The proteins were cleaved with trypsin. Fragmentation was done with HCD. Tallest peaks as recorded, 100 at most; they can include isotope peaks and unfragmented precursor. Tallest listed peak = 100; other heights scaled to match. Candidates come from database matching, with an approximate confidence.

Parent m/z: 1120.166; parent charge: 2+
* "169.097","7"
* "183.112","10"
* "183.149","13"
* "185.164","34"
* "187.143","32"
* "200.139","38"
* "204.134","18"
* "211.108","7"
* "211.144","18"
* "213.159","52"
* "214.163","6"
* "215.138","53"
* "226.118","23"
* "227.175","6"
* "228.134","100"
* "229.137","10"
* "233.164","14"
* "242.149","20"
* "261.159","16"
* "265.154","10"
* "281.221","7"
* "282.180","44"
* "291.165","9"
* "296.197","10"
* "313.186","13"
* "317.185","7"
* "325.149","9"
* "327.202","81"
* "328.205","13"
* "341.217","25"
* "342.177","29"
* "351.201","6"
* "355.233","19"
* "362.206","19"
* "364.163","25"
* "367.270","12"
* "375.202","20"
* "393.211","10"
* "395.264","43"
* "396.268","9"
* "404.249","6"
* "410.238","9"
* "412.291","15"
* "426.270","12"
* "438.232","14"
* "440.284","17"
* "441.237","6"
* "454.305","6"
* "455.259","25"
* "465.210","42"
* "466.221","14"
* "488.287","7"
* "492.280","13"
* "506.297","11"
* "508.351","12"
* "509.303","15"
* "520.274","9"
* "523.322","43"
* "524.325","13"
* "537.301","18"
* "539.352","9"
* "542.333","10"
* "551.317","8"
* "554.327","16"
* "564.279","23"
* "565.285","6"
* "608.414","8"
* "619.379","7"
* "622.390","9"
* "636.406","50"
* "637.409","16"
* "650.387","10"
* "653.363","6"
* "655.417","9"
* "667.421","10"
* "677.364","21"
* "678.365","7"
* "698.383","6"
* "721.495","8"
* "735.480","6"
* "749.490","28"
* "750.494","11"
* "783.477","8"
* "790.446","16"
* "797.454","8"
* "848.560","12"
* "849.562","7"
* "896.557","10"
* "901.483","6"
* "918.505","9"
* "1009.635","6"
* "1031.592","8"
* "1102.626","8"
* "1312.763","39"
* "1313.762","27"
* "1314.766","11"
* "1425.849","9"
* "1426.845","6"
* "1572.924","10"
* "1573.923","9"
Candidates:
1. VLNLNIFLPLALQLLVTC[Carbamidomethyl]GK | confident
Modifications: carbamidomethylation on C18
Share of listed intensity explained: 56%
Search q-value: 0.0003
Marked peaks: y(2) at 204.134, y(3) at 364.163, y(4) at 465.210, y(5) at 564.279, y(6) at 677.364, y(7) at 790.446, y(8) at 918.505, y(9) at 1031.592, y(10) at 1102.626, y(12) at 1312.763, y(13) at 1425.849, y(14) at 1572.924, b(2) at 213.159, b(3) at 327.202, b(4) at 440.284, b(5) at 554.327, y(8)-17 at 901.483, b(5)-17 at 537.301, b(6)-17 at 650.387, b(7)-17 at 797.454, a(2) at 185.164, a(4) at 412.291, int PLA at 282.180, int ALQ at 313.186, int LNL at 341.217, int NLN at 342.177, int LQL at 355.233, int NIF at 375.202, int LPLA at 395.264, int LALQ at 426.270, int QLLV at 454.305, int LNLN at 455.259, int LNIF at 488.287, int PLALQ at 523.322, int PLALQL at 636.406, b(2) iso1 at 214.163, b(3) iso1 at 328.205, int LPLA iso1 at 396.268, int PLALQ iso1 at 524.325, y(5) iso1 at 565.285, int PLALQL iso1 at 637.409, y(6) iso1 at 678.365, y(12) iso1 at 1313.762, y(12) iso2 at 1314.766, y(13) iso1 at 1426.845, y(14) iso1 at 1573.923